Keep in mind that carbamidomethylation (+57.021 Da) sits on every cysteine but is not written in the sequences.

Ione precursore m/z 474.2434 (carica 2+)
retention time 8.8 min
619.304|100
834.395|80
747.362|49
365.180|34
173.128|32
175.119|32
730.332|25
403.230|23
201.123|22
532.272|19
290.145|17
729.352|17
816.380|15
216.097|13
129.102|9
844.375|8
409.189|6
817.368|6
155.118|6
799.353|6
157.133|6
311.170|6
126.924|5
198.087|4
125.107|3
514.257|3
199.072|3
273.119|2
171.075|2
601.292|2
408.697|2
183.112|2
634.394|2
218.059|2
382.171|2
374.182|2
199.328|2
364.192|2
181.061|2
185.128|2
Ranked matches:
1. LSQSEIDR: 99%
Modifications: none
Calculated mass: 946.4720 Da
Mass error: +0.3 ppm
Explained intensity: 89%
Backbone bonds with an ion: 7 of 7
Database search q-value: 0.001
Residues the ladder does not order: none
Explained peaks:
| m/z | ion |
|---|---|
| 173.128 | a2 |
| 175.119 | y1 |
| 183.112 | b2-H2O |
| 198.087 | int(SQ-H2O) |
| 201.123 | b2 |
| 216.097 | int(SQ) |
| 273.119 | y2-NH3 |
| 290.145 | y2 |
| 311.170 | b3-H2O |
| 365.180 | y6-H2O 2+ |
| 374.182 | y6 2+ |
| 403.230 | y3 |
| 408.697 | y7-H2O 2+ |
| 409.189 | y7-NH3 2+ |
| 514.257 | y4-H2O |
| 532.272 | y4 |
| 601.292 | y5-H2O |
| 619.304 | y5 |
| 729.352 | y6-H2O |
| 730.332 | y6-NH3 |
| 747.362 | y6 |
| 816.380 | y7-H2O |
| 817.368 | y7-NH3 |
| 834.395 | y7 |

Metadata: Proteins were proteolysed with trypsin. Ions fragmented via HCD.